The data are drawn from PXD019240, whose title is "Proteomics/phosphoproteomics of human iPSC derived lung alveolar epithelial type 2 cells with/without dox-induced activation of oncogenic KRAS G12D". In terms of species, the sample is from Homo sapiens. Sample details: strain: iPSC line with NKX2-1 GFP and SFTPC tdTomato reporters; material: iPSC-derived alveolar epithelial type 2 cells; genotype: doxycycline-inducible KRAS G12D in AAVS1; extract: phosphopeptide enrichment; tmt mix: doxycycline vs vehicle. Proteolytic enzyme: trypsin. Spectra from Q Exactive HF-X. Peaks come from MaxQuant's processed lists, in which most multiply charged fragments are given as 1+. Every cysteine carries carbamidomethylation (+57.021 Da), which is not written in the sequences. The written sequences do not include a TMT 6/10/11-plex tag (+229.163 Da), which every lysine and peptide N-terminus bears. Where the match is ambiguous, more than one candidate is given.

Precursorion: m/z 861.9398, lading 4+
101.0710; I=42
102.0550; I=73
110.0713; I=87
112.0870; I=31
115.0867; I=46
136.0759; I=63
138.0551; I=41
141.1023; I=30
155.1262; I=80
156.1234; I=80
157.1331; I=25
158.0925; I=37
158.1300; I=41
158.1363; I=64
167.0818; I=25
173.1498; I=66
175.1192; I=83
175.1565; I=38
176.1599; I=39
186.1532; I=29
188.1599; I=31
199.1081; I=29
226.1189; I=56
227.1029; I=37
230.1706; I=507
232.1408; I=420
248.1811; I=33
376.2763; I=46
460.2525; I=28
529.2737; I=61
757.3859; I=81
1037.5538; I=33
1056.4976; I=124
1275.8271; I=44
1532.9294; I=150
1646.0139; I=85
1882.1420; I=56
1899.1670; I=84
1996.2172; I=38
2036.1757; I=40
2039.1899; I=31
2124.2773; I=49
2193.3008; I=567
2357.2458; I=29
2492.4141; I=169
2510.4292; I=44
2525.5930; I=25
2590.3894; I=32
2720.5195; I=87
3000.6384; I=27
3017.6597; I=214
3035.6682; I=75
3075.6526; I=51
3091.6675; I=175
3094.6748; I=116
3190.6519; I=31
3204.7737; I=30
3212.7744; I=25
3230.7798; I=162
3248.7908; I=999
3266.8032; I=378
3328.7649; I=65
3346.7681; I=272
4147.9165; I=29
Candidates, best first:
1. KTKTEQELPRPQS(+79.97)PSDLDS(+79.97)LDGR - secure, 99%
Mods: phosphorylation on S13 and phosphorylation on S19 | Molecular formula: C132[13C]12H243N36[15N]3O53P2 | Monoisotopic mass: 3443.7307 Da | Intensity explained: 43% | Bonds covered: 10 of 22 | From protein: Atrophin-1 (ATN1, P54259) | Position in protein: 89-111 | Protein's organism: Homo sapiens | Neutral mass: 3443.730 Da | Order not fixed by the main ion series: K1-E5, Q6-E7, P9-R10, S13-D16, L17-S19, L20-D21
Annotated peaks: 101.0710 -> imm. Q | 102.0550 -> imm. E | 112.0870 -> imm. R-NH3 | 158.0925 -> y1-NH3 | 175.1192 -> y1 | 230.1706 -> tag ion | 232.1408 -> y2 | 460.2525 -> y4 | 529.2737 -> y5-H3PO4 | 757.3859 -> y7-H3PO4 | 1056.4976 -> y10-H3PO4 | 1275.8271 -> b5 | 1532.9294 -> b7 | 1646.0139 -> b8 | 1882.1420 -> b10-NH3 | 1899.1670 -> b10 | 1996.2172 -> b11 | 2124.2773 -> b12 | 2193.3008 -> b13-H3PO4 | 2492.4141 -> b16-H3PO4 | 2590.3894 -> b16 | 2720.5195 -> b18-H3PO4